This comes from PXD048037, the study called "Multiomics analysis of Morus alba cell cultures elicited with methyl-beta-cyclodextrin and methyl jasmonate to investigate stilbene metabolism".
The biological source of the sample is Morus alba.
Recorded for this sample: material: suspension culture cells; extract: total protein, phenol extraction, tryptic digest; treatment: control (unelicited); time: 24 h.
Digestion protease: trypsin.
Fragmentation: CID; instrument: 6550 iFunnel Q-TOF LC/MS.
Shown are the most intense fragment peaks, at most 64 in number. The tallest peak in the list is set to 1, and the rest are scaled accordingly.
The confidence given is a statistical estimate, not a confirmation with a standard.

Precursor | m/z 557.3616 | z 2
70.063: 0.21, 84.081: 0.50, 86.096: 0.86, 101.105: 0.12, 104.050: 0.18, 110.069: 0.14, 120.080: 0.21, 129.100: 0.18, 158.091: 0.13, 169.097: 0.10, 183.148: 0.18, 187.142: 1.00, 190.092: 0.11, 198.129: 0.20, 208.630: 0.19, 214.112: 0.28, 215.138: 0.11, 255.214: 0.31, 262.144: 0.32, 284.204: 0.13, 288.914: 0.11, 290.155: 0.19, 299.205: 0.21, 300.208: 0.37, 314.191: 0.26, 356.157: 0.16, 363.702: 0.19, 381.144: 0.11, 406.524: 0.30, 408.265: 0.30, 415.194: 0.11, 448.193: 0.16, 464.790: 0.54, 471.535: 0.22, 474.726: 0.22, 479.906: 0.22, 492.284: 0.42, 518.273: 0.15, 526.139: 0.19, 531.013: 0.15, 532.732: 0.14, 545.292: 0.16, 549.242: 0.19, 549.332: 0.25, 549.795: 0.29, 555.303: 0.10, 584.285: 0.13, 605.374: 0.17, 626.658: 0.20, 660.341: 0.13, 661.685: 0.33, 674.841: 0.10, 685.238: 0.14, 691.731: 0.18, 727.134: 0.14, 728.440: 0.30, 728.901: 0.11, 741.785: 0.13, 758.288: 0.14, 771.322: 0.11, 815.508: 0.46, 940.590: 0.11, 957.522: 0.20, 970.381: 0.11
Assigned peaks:
y4 492.284
y5 +L 605.374
y7 +PI 815.508
b3 +KGL 299.205
y1-NH3 158.091
b2-NH3 169.097
a1 101.105
imm(P) 70.063
imm(K-NH3) 84.081
imm(L/I) 86.096
imm(F) 120.080
Peptide: KGLPILGIFR
Confidence in the match: probable
Mods: none
Theoretical neutral mass: 1112.7070 Da
Precursor error: +1.5 ppm
Bonds covered: 3 of 9
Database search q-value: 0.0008